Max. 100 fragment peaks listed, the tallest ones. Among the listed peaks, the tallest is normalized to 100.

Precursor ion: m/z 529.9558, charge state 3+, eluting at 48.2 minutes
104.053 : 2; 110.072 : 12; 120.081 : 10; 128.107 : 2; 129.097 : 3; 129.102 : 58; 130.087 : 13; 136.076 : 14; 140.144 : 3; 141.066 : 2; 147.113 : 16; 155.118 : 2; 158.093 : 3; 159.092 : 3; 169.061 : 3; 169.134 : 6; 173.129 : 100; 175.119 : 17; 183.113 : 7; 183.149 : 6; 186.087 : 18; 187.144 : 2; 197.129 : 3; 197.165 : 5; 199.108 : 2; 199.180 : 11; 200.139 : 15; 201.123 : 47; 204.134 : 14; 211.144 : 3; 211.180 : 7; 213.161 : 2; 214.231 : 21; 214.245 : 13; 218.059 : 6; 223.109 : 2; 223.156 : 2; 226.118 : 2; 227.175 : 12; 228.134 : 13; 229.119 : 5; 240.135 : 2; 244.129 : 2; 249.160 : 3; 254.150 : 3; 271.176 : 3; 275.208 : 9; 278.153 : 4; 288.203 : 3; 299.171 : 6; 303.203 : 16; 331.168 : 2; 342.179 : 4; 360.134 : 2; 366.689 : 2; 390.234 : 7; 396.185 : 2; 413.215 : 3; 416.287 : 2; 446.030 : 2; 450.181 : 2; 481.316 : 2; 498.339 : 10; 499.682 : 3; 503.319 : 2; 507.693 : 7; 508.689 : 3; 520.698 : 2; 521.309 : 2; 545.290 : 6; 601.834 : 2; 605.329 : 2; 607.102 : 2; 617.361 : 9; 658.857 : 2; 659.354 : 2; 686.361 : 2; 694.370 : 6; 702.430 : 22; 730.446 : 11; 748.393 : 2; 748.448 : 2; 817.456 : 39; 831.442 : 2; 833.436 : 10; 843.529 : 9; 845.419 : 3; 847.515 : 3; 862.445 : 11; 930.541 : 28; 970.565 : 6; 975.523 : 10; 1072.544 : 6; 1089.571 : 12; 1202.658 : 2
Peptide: SLANLNLNNMLDKK
Assignment confidence: firm
PTMs: none
Theoretical neutral mass: 1586.8450 Da
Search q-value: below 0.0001
From protein: mRNA decay activator protein ZFP36L2 (ZFP36L2, P47974)
Residues: 21-34
Measured neutral mass: 1586.846 Da
Order taken from the database: S1-L2, N8-M10
Fragment assignments: immonium M (104.053), y1-H2O (129.102), y1-NH3 (130.087), y1 (147.113), a2 (173.129), b2-H2O (183.113), b2 (201.123), b3-H2O (254.150), y2 (275.208), int LAN (299.171), int NLN (342.179), int NNM (360.134), y3 (390.234), int ANLN (413.215), y4 (503.319), y9^2+ (545.290), y10^2+ (601.834), y11^2+ (658.857), y11^2+ isotope (659.354), y12^2+ (694.370), y7-NH3 (845.419), y7 (862.445), y8 (975.523), y9-NH3 (1072.544), y9 (1089.571), y10 (1202.658)
Apparently also in the isolation window: KLDGFPLLR [z=2] - y1 (175.119), y2 (288.203), y4 (498.339), y6 (702.430), y7 (817.456), y8 (930.541)

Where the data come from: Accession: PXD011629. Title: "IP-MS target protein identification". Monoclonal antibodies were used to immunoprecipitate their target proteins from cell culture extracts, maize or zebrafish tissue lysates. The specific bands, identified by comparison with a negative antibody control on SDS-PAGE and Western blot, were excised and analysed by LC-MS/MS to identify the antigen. Recorded for this sample: material: SDS-PAGE gel band of immunoprecipitate; treatment: immunoprecipitation with monoclonal antibody; extract: antibody pull-down, in-gel digest. Digestion of the proteins employed trypsin. Peptide fragmentation: HCD.